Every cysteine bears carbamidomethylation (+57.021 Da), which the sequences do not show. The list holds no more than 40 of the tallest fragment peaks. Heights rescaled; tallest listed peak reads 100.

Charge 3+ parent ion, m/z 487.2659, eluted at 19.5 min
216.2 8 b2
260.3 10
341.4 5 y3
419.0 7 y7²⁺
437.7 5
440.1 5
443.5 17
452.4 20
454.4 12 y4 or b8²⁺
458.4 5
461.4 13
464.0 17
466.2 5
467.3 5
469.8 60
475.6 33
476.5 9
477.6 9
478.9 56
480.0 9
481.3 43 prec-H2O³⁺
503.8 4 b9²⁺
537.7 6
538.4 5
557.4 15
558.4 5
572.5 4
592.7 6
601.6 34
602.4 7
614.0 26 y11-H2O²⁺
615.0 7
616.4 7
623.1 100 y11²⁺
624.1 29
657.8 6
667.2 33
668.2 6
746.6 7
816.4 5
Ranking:
1. SQGIHTPWVLGHK	99%
PTMs: none | Mass error: +1.8 ppm | Matched intensity: 31% | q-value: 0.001 | Protein's organism: Leishmania infantum

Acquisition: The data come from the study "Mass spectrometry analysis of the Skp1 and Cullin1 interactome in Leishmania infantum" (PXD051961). Material from Leishmania infantum was analysed. Sample conditions: material: promastigote cells; genotype: parental Cas9 T7 (untagged control); treatment: anti-myc pull-down, no bait (control); extract: anti-myc immunoprecipitate, on-bead tryptic digest. The peptides come from proteins digested with trypsin. Recorded with CID fragmentation (instrument: LTQ Orbitrap Velos). Expect fragment mass errors of up to 0.5 m/z.